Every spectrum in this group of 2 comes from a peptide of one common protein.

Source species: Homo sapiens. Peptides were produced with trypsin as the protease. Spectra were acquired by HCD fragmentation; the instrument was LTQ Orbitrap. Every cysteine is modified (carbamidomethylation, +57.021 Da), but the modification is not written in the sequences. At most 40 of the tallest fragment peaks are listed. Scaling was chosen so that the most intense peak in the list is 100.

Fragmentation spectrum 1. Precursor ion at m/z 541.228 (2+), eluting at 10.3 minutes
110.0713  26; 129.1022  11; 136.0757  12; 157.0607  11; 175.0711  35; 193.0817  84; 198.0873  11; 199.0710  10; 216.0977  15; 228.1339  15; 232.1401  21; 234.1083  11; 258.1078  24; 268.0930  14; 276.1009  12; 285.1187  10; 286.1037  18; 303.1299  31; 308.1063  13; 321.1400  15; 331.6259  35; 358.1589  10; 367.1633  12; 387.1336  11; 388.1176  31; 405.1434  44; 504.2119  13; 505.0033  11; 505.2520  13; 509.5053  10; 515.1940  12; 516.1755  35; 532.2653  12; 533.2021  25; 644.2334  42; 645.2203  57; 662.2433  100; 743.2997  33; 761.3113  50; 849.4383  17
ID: QEM(+15.99)QEVQSS
Confidence in the match: 0.99
Lower-ranked matches: none
Labelled peaks:
110.0713  26 (?); 129.1022  11 (?); 136.0757  12 (?); 157.0607  11 (?); 175.0711  35 (y2-H2O); 193.0817  84 (y2); 198.0873  11 (int(QS-H2O)); 199.0710  10 (?); 216.0977  15 (int(QS)); 228.1339  15 (int(VQ)); 232.1401  21 (?); 234.1083  11 (?); 258.1078  24 (b2); 268.0930  14 (?); 276.1009  12 (int(M(+15.99)Q)); 285.1187  10 (?); 286.1037  18 (?); 303.1299  31 (y3-H2O); 308.1063  13 (?); 321.1400  15 (y3); 331.6259  35 (?); 358.1589  10 (?); 367.1633  12 (?); 387.1336  11 (b3-H2O); 388.1176  31 (b3-NH3); 405.1434  44 (b3); 504.2119  13 (int(M(+15.99)QEV)); 505.0033  11 (?); 505.2520  13 (?); 509.5053  10 (?); 515.1940  12 (b4-H2O); 516.1755  35 (b4-NH3); 532.2653  12 (?); 533.2021  25 (b4); 644.2334  42 (b5-H2O); 645.2203  57 (b5-NH3); 662.2433  100 (b5); 743.2997  33 (b6-H2O); 761.3113  50 (b6); 849.4383  17 (?)

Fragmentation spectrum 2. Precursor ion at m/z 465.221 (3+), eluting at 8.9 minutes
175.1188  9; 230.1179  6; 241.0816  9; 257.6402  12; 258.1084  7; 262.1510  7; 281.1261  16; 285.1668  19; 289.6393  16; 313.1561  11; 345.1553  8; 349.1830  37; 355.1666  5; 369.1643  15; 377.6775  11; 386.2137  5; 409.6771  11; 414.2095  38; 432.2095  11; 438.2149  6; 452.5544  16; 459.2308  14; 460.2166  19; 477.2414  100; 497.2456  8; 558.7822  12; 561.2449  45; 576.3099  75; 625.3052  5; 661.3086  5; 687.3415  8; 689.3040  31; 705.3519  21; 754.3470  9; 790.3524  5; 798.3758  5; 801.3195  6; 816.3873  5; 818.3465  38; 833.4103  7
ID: RQEM(+15.99)QEVQSSR
Confidence in the match: 0.99
Lower-ranked matches: none
Labelled peaks:
175.1188  9 (y1); 230.1179  6 (y4-H2O^2+); 241.0816  9 (?); 257.6402  12 (?); 258.1084  7 (int(QE)); 262.1510  7 (y2); 281.1261  16 (b4^2+); 285.1668  19 (b2); 289.6393  16 (?); 313.1561  11 (?); 345.1553  8 (b5^2+); 349.1830  37 (y3); 355.1666  5 (?); 369.1643  15 (?); 377.6775  11 (?); 386.2137  5 (a3); 409.6771  11 (b6^2+); 414.2095  38 (b3); 432.2095  11 (?); 438.2149  6 (?); 452.5544  16 (?); 459.2308  14 (y4-H2O); 460.2166  19 (y4-NH3); 477.2414  100 (y4); 497.2456  8 (b4-CH4SO); 558.7822  12 (?); 561.2449  45 (b4); 576.3099  75 (y5); 625.3052  5 (b5-CH4SO); 661.3086  5 (a5); 687.3415  8 (y6-H2O); 689.3040  31 (b5); 705.3519  21 (y6); 754.3470  9 (b6-CH4SO); 790.3524  5 (a6); 798.3758  5 (?); 801.3195  6 (b6-NH3); 816.3873  5 (y7-NH3); 818.3465  38 (b6); 833.4103  7 (y7)

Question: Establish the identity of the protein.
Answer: Heterogeneous nuclear ribonucleoproteins A2/B1 (HNRNPA2B1, P22626).

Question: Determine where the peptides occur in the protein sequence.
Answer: RQEMQEVQSSR (190-200), QEMQEVQSS (191-199).

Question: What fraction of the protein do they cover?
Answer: The peptides cover 11 of the 353 residues, i.e. 3%.